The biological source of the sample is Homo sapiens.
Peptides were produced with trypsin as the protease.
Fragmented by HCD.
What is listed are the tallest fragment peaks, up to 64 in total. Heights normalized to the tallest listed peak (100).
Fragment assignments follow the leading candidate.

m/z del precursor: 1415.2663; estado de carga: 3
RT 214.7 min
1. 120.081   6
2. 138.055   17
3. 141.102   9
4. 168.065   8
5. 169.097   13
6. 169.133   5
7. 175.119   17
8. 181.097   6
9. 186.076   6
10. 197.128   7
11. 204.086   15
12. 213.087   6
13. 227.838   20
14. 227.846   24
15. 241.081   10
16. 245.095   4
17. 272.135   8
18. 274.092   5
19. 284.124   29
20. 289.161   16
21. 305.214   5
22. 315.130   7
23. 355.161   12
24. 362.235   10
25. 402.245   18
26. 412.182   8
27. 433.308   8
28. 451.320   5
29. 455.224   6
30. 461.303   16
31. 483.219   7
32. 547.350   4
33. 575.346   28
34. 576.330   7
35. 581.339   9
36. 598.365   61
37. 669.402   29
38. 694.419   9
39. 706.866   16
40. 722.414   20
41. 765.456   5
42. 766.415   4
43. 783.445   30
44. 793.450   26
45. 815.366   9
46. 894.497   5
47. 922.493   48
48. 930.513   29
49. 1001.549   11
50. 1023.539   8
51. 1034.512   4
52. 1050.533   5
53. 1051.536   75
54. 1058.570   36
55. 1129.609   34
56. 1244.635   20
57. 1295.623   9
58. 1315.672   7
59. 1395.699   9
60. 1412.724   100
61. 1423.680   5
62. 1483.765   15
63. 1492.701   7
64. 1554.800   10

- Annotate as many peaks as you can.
  y1 = 175.12, y2 = 289.16, y3 = 402.25, y5 = 598.37, y6 = 669.40, y7 = 783.45, y8 = 930.51, y9 = 1001.55, y10 = 1058.57, y11 = 1129.61, y12 = 1244.64, y13 = 1315.67, y14 = 1412.72, y14²⁺ = 706.87, y15 = 1483.77, y16 = 1554.80, b1 = 362.24, b2 = 461.30, b3 = 575.35, b4 = 722.41, b5 = 793.45, b6 = 922.49, b7 = 1051.54, b9 = 1295.62, b10 = 1423.68, y2-NH3 = 272.14, y5-NH3 = 581.34, y7-NH3 = 766.42, y14-NH3 = 1395.70, b7-NH3 = 1034.51, b11-H3PO4 = 1492.70, a2 = 433.31, a3 = 547.35, a4 = 694.42, a5 = 765.46, a6 = 894.50, a7 = 1023.54, int AP-CO = 141.10, int AP = 169.10, int PV-CO = 169.13, int PV = 197.13, int PM[Oxidation] = 245.10, int PAD = 284.12, int ADAG = 315.13, int APAD = 355.16, int PADAG = 412.18, int PADAGA = 483.22, imm(F) = 120.08, intact tag = 305.21

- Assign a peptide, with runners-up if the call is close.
  [TMTpro]-GVNFAEEPM[Oxidation]QS[Phospho]DS[Phospho]EDGEEEEAAPADAGAFNAPVINR
How sure: very strong, 99%
Competing matches: none close

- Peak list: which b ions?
  b1, b2, b3, b4, b5, b6, b7, b9 and b10.